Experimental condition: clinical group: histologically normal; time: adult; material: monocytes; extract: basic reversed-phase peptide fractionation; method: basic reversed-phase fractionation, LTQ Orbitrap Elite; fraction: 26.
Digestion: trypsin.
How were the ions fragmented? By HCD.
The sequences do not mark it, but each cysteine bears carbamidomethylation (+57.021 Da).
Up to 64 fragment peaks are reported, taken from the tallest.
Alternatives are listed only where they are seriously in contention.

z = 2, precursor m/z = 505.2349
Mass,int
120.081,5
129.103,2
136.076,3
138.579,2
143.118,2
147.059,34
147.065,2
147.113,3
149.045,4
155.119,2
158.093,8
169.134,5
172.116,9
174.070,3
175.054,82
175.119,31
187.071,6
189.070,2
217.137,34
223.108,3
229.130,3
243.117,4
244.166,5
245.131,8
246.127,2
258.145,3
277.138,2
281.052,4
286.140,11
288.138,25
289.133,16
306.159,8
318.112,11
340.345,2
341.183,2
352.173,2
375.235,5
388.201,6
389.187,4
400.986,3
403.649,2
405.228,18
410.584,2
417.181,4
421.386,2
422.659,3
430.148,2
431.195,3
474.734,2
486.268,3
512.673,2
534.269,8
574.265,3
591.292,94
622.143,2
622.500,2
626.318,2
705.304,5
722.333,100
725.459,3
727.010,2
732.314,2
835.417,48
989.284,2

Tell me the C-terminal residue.
Arginine, R.

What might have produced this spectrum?
1. (carb)-MLMGEVMR, probability 99%

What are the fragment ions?
a1 (147.06), y1-NH3 (158.09), b1 (175.05), y1 (175.12), internal GE (187.07), internal MG (189.07), internal LM-CO (217.14), internal LM (245.13), internal GEV (286.14), b2 (288.14), y2-NH3 (289.13), y2 (306.16), internal MGE (318.11), y3-NH3 (388.20), y3 (405.23), internal MGEV (417.18), internal LMGE (431.20), y4 (534.27), y5-NH3 (574.27), y5 (591.29), y6-NH3 (705.30), y6 (722.33), y7 (835.42)

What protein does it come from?
V-type proton ATPase subunit D (ATP6V1D, Q9Y5K8), residues 56 to 63.

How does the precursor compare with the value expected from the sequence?
The m/z should be 505.2350 in theory, so the error is -0.2 ppm.

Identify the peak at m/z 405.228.
What appears at m/z 405.228 is y3, namely the last 3 residues (VMR), charge 1+.

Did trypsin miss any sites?
No missed cleavages.